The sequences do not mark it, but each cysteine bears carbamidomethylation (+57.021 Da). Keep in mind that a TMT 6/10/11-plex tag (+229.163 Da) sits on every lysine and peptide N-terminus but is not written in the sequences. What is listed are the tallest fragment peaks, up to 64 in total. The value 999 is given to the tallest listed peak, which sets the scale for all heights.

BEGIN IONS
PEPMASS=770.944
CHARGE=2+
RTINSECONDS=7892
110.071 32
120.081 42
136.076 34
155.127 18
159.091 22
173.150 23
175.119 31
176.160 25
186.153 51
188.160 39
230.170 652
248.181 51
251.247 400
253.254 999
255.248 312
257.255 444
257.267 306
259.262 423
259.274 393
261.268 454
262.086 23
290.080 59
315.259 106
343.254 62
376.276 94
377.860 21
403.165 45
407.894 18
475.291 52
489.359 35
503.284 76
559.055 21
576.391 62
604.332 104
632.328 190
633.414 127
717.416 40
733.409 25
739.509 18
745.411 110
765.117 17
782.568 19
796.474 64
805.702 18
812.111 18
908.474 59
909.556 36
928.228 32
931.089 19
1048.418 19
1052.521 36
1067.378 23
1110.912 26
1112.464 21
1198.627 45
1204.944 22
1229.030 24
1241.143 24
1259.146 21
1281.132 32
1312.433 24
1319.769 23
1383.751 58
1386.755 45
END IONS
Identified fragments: tag ion 230.170; b3 632.328; y4 633.414; b4 745.411; a1 315.259; a3 604.332; y1 376.276; b2 503.284; y5 796.474; y3 576.391; b1 343.254; b5 908.474; a2 475.291; y8 1198.627; a4 717.416; y6 909.556; b7 1052.521; y2 489.359; imm(Y) 136.076
Likeliest peptide: ICELYGSLK
ID confidence: secure, 99%
Formula: C64[13C]8H119N13[15N]2O19S
Bonds covered: 8 of 8
From protein: E3 SUMO-protein ligase RanBP2 (MGAL_10B086143, A0A8B6ERC0)
Organism: Mytilus galloprovincialis
Measured neutral mass: 1539.873 Da

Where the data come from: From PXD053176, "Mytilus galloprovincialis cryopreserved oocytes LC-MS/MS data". The origin of the sample is Mytilus galloprovincialis. Sample details: material: oocytes; multiplexed conditions: seawater control, DMSO 1.5 M, ethylene glycol 1.5 M, each cryoprotectant with flash freezing or monitored slow freezing; fraction: 6. Proteolysis: trypsin. What were the spectra measured on? LTQ Orbitrap Elite.